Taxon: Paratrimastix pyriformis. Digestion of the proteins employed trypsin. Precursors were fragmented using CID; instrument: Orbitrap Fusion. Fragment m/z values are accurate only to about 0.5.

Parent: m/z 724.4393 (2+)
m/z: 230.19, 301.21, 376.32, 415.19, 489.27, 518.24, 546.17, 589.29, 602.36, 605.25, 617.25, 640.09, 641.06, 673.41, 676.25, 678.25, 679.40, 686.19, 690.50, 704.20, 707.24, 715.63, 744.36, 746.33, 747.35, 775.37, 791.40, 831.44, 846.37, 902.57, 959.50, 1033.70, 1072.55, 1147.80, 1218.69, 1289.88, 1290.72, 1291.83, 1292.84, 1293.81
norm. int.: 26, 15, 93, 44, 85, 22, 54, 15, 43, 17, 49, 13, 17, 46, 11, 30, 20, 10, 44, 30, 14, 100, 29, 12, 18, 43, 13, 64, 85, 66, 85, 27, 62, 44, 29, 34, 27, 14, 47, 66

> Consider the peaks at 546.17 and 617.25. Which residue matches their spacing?
The difference is 71.08, which corresponds to alanine (A), residue mass 71.04.

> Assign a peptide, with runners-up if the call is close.
[TMT6plex]-ANMASAAIIK[TMT6plex]
P(correct): 0.99

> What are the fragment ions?
301.21: b1, 376.32: y1, 415.19: b2, 489.27: y2, 518.24: a3, 546.17: b3, 589.29: a4, 602.36: y3, 617.25: b4, 673.41: y4, 686.19: b5-H2O, 704.20: b5, 715.63: parent-H2O 2+, 744.36: y5, 747.35: a6, 775.37: b6, 831.44: y6, 846.37: b7, 902.57: y7, 959.50: b8, 1033.70: y8, 1072.55: b9, 1147.80: y9